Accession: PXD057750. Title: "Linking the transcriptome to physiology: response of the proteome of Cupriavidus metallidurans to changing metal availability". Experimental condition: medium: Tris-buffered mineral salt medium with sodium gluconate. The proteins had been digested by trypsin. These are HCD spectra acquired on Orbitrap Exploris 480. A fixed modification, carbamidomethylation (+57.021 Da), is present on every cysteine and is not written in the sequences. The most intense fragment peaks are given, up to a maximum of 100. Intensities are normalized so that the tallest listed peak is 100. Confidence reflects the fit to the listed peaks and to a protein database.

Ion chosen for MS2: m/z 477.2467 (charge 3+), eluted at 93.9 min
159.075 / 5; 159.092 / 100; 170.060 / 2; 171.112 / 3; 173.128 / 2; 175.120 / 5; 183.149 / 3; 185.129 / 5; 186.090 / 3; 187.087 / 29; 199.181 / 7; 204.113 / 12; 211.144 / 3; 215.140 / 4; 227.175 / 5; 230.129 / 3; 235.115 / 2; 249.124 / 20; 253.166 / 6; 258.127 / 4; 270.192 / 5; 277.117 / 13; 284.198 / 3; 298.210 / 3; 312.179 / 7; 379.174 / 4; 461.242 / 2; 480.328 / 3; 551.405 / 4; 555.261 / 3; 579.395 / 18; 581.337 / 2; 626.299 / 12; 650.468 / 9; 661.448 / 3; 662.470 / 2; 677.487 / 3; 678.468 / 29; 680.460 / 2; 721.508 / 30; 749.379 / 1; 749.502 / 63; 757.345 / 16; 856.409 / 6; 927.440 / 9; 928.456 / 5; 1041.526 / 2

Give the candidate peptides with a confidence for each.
{"FEILAVMANEHR": "99%"}

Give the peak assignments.
175.120 [y1] | 249.124 [a2] | 277.117 [b2] | 312.179 [y2] | 379.174 [y6++] | 555.261 [y4] | 626.299 [y5] | 757.345 [y6] | 856.409 [y7] | 927.440 [y8]

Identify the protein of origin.
HTH-type transcriptional regulator MetR (Rmet_4563, Q1LEK1), residues 164 to 175.